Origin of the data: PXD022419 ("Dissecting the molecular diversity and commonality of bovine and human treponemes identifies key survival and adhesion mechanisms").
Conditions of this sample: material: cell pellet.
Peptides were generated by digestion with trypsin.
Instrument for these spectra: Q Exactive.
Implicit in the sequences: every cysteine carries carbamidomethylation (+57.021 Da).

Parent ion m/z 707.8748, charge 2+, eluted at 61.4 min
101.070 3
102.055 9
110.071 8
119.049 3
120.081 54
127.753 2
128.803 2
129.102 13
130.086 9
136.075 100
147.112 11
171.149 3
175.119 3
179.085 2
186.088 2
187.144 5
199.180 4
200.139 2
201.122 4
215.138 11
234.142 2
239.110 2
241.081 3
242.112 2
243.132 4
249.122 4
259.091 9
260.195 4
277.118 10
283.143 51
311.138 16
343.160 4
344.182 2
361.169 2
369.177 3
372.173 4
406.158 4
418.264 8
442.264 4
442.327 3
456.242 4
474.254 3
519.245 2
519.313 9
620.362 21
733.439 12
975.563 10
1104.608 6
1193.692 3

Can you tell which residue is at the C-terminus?
Lysine (K)

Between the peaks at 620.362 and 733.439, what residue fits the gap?
The gap amounts to 113.077; the matching residue is leucine or isoleucine (L/I) at residue mass 113.084.

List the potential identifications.
YFEELITTGTIK (confidence 99%)

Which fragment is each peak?
E immonium = 102.055 | F immonium = 120.081 | y1-H2O = 129.102 | y1-NH3 = 130.086 | Y immonium = 136.075 | y1 = 147.112 | internal-IT-CO = 187.144 | internal-IT = 215.138 | internal-EE-H2O = 241.081 | internal-EL = 243.132 | internal-FE-CO = 249.122 | internal-EE = 259.091 | y2 = 260.195 | internal-FE = 277.118 | a2 = 283.143 | b2 = 311.138 | internal-TTGT = 361.169 | internal-EEL = 372.173 | internal-FEE = 406.158 | y4 = 418.264 | internal-FEEL = 519.245 | y5 = 519.313 | y6 = 620.362 | y7 = 733.439 | y9 = 975.563 | y10 = 1104.608

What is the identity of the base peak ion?
Ion Y immonium is the peak at m/z 136.075: the immonium ion of tyrosine.